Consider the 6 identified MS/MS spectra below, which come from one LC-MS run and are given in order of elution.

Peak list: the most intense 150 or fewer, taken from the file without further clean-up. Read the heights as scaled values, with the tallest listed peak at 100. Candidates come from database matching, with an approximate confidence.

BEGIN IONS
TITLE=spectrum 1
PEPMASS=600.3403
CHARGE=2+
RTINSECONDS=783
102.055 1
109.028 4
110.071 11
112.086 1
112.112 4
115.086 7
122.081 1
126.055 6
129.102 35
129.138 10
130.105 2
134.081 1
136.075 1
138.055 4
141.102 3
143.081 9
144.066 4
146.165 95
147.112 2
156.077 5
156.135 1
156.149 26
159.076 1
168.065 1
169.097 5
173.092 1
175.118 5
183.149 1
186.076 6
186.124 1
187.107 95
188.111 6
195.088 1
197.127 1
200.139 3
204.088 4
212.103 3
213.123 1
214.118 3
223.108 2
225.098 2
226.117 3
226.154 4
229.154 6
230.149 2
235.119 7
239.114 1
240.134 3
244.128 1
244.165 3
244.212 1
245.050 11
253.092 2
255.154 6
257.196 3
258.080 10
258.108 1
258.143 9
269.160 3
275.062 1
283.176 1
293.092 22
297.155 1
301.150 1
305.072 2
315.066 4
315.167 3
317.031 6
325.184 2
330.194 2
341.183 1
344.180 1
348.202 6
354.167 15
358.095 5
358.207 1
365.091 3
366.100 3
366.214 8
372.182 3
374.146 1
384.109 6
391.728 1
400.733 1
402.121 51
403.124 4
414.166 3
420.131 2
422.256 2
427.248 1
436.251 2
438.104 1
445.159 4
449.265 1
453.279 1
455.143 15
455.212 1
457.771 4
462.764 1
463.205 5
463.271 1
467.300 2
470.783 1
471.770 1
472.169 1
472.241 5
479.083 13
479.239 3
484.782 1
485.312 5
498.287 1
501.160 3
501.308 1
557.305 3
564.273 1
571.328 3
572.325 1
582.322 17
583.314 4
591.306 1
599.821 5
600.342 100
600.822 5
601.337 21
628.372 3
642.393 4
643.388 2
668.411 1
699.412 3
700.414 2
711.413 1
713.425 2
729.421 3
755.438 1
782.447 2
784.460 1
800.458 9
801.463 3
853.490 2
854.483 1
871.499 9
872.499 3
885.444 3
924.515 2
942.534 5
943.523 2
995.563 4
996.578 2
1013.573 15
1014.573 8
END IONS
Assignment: AAATKKASAAAAPA
Match confidence: firm
Peak annotations: 187.11: y2, 258.14: y3, 143.08: b2, 214.12: b3, 315.17: b4, 642.39: b7, 729.42: b8, 800.46: b9, 400.73: b9++, 871.50: b10, 436.25: b10++, 942.53: b11, 471.77: b11++, 1013.57: b12, 169.10: y2-H2O, 240.13: y3-H2O, 484.78: y11-H2O++, 297.16: b4-H2O, 711.41: b8-H2O, 782.45: b9-H2O, 391.73: b9-H2O++, 853.49: b10-H2O, 854.48: b10-NH3, 427.25: b10-H2O++, 924.52: b11-H2O, 462.76: b11-H2O++, 995.56: b12-H2O, 498.29: b12-H2O++, 115.09: a2, 186.12: a3, 600.34: prec++, 226.12: AAT-H2O internal, 244.13: AAT internal, 301.15: ASAA internal, 358.21: KASA internal, 188.11: y2 13C, 801.46: b9 13C, 872.50: b10 13C, 1014.57: b12 13C

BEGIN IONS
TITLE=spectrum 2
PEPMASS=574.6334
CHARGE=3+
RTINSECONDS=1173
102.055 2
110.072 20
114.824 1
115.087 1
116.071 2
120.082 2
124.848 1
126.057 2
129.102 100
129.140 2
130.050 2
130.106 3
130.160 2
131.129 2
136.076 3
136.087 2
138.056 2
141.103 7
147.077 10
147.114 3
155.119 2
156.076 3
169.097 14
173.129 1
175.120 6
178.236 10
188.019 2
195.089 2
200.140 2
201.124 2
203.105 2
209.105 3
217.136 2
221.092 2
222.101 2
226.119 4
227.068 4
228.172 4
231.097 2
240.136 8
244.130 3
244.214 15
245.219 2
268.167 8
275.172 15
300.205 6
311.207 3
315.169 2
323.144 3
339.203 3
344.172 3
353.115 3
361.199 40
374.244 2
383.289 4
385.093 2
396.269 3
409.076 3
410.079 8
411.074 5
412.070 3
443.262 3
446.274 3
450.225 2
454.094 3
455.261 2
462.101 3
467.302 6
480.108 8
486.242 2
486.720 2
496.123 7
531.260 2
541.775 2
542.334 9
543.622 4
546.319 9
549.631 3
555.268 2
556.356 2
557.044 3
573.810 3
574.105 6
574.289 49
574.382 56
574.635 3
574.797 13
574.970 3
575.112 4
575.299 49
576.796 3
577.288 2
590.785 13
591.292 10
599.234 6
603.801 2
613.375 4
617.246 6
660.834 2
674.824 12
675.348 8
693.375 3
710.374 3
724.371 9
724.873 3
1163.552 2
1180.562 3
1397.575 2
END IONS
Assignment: [Acetyl]-SDDKELKGGHAPAVKAG
Match confidence: good
Peak annotations: 147.08: y2, 275.17: y3, 374.24: y4, 542.33: y6, 613.38: y7, 130.05: b1, 617.25: b5, 555.27: b10++, 1180.56: b11, 590.79: b11++, 674.82: b13++, 724.37: b14++, 227.07: b2-H2O, 599.23: b5-H2O, 1163.55: b11-NH3, 102.06: a1, 574.64: prec+++, 240.14: APA internal, 268.17: PAV internal, 339.20: APAV internal, 467.30: PAVKA internal, 110.07: immonium H, 574.97: prec+++ 13C, 591.29: b11++ 13C, 724.87: b14++ 13C

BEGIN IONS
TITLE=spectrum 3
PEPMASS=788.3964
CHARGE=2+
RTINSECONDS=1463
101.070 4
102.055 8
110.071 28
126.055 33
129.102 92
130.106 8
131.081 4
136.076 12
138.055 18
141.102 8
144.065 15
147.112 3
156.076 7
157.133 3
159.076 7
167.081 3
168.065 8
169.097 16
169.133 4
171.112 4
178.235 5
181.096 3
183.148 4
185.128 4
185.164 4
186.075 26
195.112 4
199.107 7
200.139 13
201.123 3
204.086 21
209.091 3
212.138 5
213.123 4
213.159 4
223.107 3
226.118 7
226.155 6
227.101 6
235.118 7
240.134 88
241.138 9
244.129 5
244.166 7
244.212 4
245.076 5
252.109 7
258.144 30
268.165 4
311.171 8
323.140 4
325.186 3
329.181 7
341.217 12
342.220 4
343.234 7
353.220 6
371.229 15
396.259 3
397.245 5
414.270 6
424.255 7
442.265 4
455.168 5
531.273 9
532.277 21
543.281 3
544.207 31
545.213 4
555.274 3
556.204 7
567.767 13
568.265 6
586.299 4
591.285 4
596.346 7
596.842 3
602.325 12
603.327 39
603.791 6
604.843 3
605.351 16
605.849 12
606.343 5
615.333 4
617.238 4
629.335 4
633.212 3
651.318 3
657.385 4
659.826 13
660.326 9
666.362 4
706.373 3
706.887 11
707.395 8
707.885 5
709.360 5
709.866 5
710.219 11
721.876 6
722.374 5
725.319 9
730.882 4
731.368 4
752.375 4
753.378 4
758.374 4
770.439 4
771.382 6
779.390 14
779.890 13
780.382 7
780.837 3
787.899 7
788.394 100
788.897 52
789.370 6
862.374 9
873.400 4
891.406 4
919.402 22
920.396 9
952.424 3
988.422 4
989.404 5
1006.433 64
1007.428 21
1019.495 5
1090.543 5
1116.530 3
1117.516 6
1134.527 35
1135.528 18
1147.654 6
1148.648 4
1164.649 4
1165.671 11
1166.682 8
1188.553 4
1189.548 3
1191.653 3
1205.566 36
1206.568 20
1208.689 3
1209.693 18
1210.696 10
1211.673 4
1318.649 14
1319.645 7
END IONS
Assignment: GTVLAKSGHRSYGQD
Match confidence: firm
Peak annotations: 725.32: y6, 862.37: y7, 919.40: y8, 1006.43: y9, 1134.53: y10, 567.77: y10++, 1205.57: y11, 1318.65: y12, 659.83: y12++, 709.36: y13++, 159.08: b2, 258.14: b3, 371.23: b4, 442.27: b5, 657.39: b7, 629.34: b12++, 721.88: b14++, 245.08: y2-NH3, 988.42: y9-H2O, 989.40: y9-NH3, 651.32: y12-NH3++, 240.13: b3-H2O, 353.22: b4-H2O, 424.26: b5-H2O, 131.08: a2, 343.23: a4, 414.27: a5, 779.39: prec-H2O++, 788.39: prec++, 157.13: LA-CO internal, 185.13: LA internal, 185.16: VL-CO internal, 200.14: AK internal, 201.12: TV internal, 213.16: VL internal, 101.07: immonium Q, 110.07: immonium H, 136.08: immonium Y, 241.14: b3-H2O 13C, 568.27: y10++ 13C, 660.33: y12++ 13C, 709.87: y13++ 13C, 722.37: b14++ 13C, 779.89: prec-H2O++ 13C, 788.90: prec++ 13C, 1007.43: y9 13C, 1135.53: y10 13C, 1206.57: y11 13C, 1319.65: y12 13C

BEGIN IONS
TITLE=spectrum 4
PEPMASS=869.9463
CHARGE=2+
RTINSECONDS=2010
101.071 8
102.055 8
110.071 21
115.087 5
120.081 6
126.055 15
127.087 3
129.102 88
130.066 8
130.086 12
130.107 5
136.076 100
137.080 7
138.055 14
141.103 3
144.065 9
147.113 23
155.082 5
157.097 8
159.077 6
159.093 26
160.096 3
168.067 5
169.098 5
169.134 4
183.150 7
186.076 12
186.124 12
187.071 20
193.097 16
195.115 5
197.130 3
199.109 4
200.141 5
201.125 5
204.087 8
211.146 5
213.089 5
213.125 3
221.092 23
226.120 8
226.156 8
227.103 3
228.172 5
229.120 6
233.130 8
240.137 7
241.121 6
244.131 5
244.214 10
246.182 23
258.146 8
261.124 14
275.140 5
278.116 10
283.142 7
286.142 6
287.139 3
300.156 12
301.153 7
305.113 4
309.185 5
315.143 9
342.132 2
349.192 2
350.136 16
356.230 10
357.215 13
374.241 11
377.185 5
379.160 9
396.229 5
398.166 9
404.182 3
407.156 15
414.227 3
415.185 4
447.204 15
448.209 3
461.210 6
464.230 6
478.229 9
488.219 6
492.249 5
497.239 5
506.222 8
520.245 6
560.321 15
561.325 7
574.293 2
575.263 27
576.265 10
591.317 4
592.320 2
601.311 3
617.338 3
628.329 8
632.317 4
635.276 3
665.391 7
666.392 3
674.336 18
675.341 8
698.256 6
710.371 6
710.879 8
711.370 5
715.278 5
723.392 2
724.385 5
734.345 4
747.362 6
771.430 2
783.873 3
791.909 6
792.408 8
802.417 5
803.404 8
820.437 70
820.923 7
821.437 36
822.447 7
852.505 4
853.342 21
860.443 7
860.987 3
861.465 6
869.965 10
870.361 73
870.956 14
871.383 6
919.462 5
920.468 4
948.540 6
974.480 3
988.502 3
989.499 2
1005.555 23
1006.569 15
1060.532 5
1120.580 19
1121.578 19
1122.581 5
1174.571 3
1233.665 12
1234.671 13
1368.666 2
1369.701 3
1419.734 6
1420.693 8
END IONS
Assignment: VGYGELDGKPYWQVK
Match confidence: firm
Peak annotations: 147.11: y1, 246.18: y2, 374.24: y3, 560.32: y4, 723.39: y5, 820.44: y6, 948.54: y7, 1005.56: y8, 1120.58: y9, 1233.67: y10, 617.34: y10++, 1419.73: y12, 710.37: y12++, 791.91: y13++, 157.10: b2, 377.19: b4, 506.22: b5, 734.35: b7, 919.46: b9, 747.36: b13++, 130.09: y1-NH3, 228.17: y2-H2O, 356.23: y3-H2O, 357.22: y3-NH3, 803.40: y6-NH3, 488.22: b5-H2O, 129.10: a2, 478.23: a5, 159.08: GE-CO internal, 186.12: GK internal, 187.07: GE internal, 193.10: GY-CO internal, 201.13: LD-CO internal, 221.09: GY internal, 226.16: KP internal, 229.12: LD internal, 233.13: PY-CO internal, 261.12: PY internal, 278.12: GYG internal, 286.14: LDG internal, 300.16: GEL internal, 301.15: DGK internal, 350.14: YGE internal, 407.16: GYGE internal, 415.19: GELD internal, 447.20: PYW internal, 575.26: PYWQ internal, 674.34: PYWQV internal, 101.07: immonium Q, 102.06: immonium E, 136.08: immonium Y, 159.09: immonium W, 130.11: a2 13C, 137.08: immonium Y 13C, 160.10: immonium W 13C, 448.21: PYW internal 13C, 561.33: y4 13C, 576.27: PYWQ internal 13C, 675.34: PYWQV internal 13C, 710.88: y12++ 13C, 792.41: y13++ 13C, 821.44: y6 13C, 822.45: y6 13C2, 920.47: b9 13C, 1121.58: y9 13C, 1122.58: y9 13C2, 1234.67: y10 13C

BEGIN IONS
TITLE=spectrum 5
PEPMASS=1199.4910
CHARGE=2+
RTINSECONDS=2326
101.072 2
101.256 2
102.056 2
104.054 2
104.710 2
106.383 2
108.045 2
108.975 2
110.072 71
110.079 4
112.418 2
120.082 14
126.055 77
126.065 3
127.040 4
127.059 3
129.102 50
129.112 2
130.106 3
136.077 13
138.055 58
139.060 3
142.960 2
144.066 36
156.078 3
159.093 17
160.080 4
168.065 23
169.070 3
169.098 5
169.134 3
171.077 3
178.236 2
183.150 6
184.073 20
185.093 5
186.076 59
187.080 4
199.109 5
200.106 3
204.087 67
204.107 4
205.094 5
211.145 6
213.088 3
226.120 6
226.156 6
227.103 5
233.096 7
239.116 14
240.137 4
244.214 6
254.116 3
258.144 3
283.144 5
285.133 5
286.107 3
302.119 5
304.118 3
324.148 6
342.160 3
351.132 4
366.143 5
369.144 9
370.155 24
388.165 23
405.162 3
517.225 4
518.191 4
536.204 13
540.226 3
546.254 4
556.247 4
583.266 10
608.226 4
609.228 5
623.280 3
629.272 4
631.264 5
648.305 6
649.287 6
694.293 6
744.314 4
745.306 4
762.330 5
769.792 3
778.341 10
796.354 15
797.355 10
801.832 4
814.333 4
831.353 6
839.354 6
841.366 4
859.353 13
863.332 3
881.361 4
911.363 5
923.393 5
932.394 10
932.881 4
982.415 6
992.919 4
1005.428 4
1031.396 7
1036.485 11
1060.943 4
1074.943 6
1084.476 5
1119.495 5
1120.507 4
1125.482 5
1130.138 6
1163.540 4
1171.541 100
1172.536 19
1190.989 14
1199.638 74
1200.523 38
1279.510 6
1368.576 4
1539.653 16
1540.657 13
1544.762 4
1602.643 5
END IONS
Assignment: MTSTDWHGDTFHADFGGFHTM
Match confidence: firm
Peak annotations: 388.17: y3, 649.29: y6, 796.35: y7, 911.36: y8, 982.42: y9, 1119.50: y10, 1539.65: y14, 233.10: b2, 536.20: b5, 859.35: b7, 1031.40: b9, 1279.51: b11, 744.31: b13++, 1602.64: b14, 801.83: b14++, 932.39: b17++, 370.16: y3-H2O, 517.23: y4-H2O, 631.26: y6-H2O, 778.34: y7-H2O, 302.12: b3-H2O, 518.19: b5-H2O, 923.39: b17-H2O++, 831.35: a7, 1190.99: prec-NH3++, 286.11: STD-H2O internal, 304.12: STD internal, 342.16: GFH internal, 405.16: TSTD internal, 540.23: TDWH internal, 104.05: immonium M, 110.07: immonium H, 120.08: immonium F, 159.09: immonium W, 797.36: y7 13C, 1120.51: y10 13C, 1540.66: y14 13C

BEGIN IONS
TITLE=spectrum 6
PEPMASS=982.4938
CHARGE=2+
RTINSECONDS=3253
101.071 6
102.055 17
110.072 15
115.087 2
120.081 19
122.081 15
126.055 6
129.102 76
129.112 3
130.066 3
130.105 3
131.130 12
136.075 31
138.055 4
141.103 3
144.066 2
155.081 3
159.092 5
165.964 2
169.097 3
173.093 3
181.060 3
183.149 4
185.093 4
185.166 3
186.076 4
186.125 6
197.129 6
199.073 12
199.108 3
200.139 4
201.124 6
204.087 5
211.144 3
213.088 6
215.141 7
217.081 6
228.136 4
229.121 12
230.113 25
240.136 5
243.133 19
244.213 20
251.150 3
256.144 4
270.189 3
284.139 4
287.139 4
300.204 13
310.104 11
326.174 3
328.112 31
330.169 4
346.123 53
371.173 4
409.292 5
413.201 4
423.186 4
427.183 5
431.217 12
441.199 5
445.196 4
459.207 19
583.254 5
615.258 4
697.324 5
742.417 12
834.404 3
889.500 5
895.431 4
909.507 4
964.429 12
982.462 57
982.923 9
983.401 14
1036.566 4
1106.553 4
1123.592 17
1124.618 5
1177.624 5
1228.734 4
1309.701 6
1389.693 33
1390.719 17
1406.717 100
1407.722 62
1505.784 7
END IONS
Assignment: ESEIVPWSFFSVRGLPN
Match confidence: firm
Peak annotations: 230.11: y2, 742.42: y7, 1123.59: y10, 1406.72: y12, 1505.78: y13, 217.08: b2, 346.12: b3, 459.21: b4, 213.09: y2-NH3, 326.17: y3-NH3, 1106.55: y10-NH3, 1389.69: y12-NH3, 199.07: b2-H2O, 328.11: b3-H2O, 441.20: b4-H2O, 102.06: a1, 183.15: LP-CO internal, 197.13: VP internal, 211.14: LP internal, 215.14: EI-CO internal, 243.13: EI internal, 256.14: PW-CO internal, 284.14: PW internal, 371.17: PWS internal, 120.08: immonium F, 129.11: immonium R, 159.09: immonium W, 1407.72: y12 13C

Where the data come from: The sample material stems from Diaphorina citri. Digestion protocol: none (no protease). MS used: Orbitrap Fusion Lumos.